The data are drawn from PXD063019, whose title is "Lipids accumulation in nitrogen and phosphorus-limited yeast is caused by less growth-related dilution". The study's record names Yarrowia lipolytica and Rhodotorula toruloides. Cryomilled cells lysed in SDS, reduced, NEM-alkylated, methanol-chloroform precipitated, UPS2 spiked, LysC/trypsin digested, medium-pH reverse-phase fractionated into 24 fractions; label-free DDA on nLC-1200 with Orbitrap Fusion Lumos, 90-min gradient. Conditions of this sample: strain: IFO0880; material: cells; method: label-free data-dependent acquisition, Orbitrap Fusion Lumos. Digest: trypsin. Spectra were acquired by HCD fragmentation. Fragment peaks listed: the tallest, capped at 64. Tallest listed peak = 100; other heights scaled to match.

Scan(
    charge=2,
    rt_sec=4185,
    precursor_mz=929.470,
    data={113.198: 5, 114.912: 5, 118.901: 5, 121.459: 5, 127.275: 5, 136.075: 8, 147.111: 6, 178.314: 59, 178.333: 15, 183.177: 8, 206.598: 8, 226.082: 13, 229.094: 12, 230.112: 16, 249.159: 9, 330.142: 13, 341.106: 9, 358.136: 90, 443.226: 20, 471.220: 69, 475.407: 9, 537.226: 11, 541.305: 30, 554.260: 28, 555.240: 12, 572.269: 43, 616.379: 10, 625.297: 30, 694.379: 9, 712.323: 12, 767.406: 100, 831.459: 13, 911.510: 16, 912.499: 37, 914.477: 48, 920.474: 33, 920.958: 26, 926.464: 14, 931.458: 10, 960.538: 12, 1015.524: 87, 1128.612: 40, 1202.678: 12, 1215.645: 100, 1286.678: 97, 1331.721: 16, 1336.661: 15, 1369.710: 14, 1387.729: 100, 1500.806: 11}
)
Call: (+42.01)-SNNLTASLTFPEGHSIK (prob. 0.50) / (+42.01)-SNNLTASLTFPEGHSLK (prob. 0.50)
The I/L forms fit the peaks equally well.
Neutral mass: 1856.925 Da
Interpreted peaks, taking the likeliest candidate:
y7: 767.406
y13: 1387.729
y11: 1215.645
y12: 1286.678
b3: 358.136
y9: 1015.524
b4: 471.220
y8: 914.477
b5: 572.269
y10: 1128.612
prec-18^2: 920.474
y5: 541.305
b6-18: 625.297
b5-18: 554.260
prec-17^2: 920.958
a4: 443.226
y13-18: 1369.710
b9-18: 926.464
a3: 330.142
b2-18: 226.082
NN internal: 229.094
b5-17: 555.240
b7-18: 712.323
y14: 1500.806
b3-17: 341.106
y1: 147.111